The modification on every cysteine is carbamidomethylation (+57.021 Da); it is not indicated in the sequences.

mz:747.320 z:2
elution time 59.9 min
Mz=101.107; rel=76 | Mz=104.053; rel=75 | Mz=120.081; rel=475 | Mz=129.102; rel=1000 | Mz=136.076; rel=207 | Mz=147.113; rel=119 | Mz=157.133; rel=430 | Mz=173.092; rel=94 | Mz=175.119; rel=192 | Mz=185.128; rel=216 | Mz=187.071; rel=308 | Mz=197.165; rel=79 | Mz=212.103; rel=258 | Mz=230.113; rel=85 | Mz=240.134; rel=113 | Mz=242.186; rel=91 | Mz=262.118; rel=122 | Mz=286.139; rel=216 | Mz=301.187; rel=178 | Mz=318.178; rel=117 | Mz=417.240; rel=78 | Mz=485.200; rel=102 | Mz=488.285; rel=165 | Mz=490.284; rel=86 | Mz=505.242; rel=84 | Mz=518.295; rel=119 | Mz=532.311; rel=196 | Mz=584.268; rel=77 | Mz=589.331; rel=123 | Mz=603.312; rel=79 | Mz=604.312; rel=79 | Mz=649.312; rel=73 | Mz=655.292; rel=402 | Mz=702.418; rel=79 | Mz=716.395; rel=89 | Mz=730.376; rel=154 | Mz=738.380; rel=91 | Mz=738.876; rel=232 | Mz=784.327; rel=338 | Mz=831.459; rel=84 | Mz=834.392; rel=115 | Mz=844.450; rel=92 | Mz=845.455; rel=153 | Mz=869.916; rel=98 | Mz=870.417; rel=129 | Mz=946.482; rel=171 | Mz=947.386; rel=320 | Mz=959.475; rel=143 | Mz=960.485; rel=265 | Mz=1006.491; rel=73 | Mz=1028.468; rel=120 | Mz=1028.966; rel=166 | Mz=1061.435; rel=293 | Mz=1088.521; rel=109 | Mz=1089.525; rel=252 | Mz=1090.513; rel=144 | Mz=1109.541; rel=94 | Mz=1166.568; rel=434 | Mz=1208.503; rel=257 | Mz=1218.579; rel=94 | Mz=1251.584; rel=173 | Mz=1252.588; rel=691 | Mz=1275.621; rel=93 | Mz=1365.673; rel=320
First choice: EGVFNYEGGCYAK
Match confidence: 0.99
Cleavages seen: 7 of 12 | Cleavage: one end was not made by the enzyme
Matched peaks: 147.113 (y1), 655.292 (y6), 784.327 (y7), 947.386 (y8), 1061.435 (y9), 1208.503 (y10), 187.071 (b2), 286.139 (b3), 129.102 (y1-18), 101.107 (immonium K), 120.081 (immonium F), 136.076 (immonium Y)

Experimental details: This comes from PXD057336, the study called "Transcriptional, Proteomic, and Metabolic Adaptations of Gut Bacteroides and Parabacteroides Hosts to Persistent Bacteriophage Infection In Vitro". The proteins underwent trypsin digestion. These are HCD spectra acquired on Orbitrap Exploris 480.